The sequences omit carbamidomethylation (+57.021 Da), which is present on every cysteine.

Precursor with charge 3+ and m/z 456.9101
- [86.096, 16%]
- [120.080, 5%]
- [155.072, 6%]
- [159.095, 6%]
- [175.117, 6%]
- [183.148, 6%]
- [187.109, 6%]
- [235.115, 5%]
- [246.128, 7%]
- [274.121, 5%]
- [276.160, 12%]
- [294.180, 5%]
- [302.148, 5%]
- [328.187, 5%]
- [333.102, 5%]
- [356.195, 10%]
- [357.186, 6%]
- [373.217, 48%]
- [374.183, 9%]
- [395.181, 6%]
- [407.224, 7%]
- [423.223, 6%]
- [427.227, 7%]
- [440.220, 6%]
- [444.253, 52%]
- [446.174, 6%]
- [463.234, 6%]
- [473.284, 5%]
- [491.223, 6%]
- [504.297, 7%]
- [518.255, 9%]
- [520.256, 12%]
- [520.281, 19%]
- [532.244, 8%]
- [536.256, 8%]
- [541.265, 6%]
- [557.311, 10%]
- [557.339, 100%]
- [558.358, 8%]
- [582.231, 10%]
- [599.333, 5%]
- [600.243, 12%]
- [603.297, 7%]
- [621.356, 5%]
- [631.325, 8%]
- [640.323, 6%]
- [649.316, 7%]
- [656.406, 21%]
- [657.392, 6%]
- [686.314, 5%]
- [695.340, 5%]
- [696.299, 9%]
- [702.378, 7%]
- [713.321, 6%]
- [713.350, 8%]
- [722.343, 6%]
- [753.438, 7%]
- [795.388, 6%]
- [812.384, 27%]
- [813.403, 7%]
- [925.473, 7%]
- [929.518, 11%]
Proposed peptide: GDGPICLVLAPTR
Confidence: 99%
Modified residues: only the fixed ones
Error: -10.7 ppm
Intensity explained: 55%
Bonds covered: 8 of 12
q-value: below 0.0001
Precursor neutral mass: 1367.708 Da
Order taken from the database: G1-I5
Marked peaks: 86.10 [immonium L/I], 175.12 [y1], 187.11 [y3++], 246.13 [internal-IC-CO], 274.12 [internal-IC], 276.16 [y2], 356.20 [y3-NH3], 373.22 [y3], 427.23 [y4-NH3], 440.22 [b5], 444.25 [y4], 557.34 [y5], 582.23 [b6-H2O], 600.24 [b6], 656.41 [y6], 713.32 [b7], 812.38 [b8], 925.47 [b9], 929.52 [y8]

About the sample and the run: Source species: Homo sapiens. One-shot shotgun proteome profiling of a human induced pluripotent stem cell line without prefractionation, using a long monolithic silica C18 capillary column and a long gradient. Measurements were made in triplicate to build a customised protein database. Experimental condition: strain: 201B7 induced pluripotent stem cell line (passage 32); material: cell lysate tryptic digest. Digestion of the proteins employed trypsin. Spectra from TripleTOF 5600.